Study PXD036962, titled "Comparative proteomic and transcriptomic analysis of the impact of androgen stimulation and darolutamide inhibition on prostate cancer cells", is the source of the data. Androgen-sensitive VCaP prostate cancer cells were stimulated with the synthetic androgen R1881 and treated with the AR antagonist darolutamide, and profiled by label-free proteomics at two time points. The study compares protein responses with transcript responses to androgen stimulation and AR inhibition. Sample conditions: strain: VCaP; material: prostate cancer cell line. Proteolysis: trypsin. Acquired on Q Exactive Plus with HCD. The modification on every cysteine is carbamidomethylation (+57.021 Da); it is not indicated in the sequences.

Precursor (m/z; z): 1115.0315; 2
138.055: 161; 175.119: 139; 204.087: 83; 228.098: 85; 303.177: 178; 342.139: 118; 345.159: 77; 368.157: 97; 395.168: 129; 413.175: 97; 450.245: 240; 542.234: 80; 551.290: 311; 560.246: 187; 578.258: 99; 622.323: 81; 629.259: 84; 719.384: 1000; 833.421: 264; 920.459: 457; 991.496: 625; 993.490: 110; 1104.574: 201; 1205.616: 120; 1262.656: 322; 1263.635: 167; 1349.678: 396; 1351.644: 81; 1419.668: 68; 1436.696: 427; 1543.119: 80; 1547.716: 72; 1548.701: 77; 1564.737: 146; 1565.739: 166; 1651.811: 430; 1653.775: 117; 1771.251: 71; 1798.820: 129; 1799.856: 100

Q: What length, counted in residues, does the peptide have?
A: Length: 23 residues.

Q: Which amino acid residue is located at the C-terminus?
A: The residue is arginine (R).

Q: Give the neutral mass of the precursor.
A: Mass (neutral) 2228.048 Da, computed as (m/z − 1.00728) × 2.

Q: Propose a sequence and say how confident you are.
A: {"GAGSSAFSQSSGTLASNPATFQR": 0.99}

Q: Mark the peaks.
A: 175.119 is y1; 303.177 is y2; 342.139 is b5-H2O; 413.175 is b6-H2O; 450.245 is y3; 551.290 is y4; 560.246 is b7-H2O; 578.258 is b7; 622.323 is y5; 719.384 is y6; 833.421 is y7; 920.459 is y8; 991.496 is y9; 1104.574 is y10; 1205.616 is y11; 1262.656 is y12; 1349.678 is y13; 1419.668 is y14-NH3; 1436.696 is y14; 1547.716 is y15-NH3; 1651.811 is y16